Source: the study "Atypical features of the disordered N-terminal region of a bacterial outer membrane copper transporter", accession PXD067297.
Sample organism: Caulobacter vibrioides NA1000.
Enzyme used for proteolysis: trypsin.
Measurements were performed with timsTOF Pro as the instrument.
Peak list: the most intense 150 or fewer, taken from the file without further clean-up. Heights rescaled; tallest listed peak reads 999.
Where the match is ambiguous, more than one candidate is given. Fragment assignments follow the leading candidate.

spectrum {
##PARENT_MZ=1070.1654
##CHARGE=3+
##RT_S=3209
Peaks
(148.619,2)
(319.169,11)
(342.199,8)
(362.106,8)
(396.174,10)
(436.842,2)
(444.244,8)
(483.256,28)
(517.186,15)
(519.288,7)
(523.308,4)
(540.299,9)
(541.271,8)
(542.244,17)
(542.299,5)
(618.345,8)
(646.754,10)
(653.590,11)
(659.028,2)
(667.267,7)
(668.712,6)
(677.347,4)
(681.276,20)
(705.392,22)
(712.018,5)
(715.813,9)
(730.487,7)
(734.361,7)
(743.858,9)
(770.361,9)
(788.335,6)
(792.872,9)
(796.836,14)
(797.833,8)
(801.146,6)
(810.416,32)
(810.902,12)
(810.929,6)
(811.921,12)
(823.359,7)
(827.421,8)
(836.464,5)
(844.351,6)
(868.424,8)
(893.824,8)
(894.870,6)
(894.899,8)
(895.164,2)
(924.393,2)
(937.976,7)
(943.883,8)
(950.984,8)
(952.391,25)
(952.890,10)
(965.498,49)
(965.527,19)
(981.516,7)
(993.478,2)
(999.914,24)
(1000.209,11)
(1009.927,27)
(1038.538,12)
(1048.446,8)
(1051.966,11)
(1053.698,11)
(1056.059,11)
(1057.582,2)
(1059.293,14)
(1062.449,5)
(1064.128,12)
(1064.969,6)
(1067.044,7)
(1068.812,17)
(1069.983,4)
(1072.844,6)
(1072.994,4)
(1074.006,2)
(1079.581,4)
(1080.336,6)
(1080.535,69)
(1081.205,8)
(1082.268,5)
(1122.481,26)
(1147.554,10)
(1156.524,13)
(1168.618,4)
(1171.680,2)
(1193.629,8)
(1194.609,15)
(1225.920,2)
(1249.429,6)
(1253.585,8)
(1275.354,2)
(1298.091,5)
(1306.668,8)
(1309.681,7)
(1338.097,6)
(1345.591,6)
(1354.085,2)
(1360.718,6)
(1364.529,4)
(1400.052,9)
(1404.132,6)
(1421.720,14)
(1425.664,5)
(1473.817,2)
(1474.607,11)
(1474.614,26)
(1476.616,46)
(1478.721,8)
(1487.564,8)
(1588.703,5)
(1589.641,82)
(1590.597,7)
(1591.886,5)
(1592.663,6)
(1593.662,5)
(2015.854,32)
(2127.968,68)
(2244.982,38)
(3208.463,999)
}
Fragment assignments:
319.169,y3
483.256,y9++
519.288,y5
540.299,internal PTDLI
618.345,y6
681.276,b12++
705.392,y7
810.416,y15++
965.498,y9
999.914,b18-NH3++
1064.969,b19++
1080.535,y10
1122.481,b20++
1193.629,y11
1345.591,b24++
1421.720,y13
1474.614,b13
1589.641,b14
2015.854,b18
3208.463,p
Putative IDs:
1) ARGDQC[Carbamidomethyl]DNC[Carbamidomethyl]GNLLDPTDLIDPYSVISGSR - 90%
Mods: carbamidomethylation on C6 and carbamidomethylation on C9
Mass error: +5.7 ppm
Matched intensity: 62%
Backbone bonds with an ion: 11 of 28
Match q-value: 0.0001
From protein: Methionine--tRNA ligase (metG, B8H5U4)
Position in protein: 151-179
Organism: Caulobacter vibrioides
Measured neutral mass: 3207.474 Da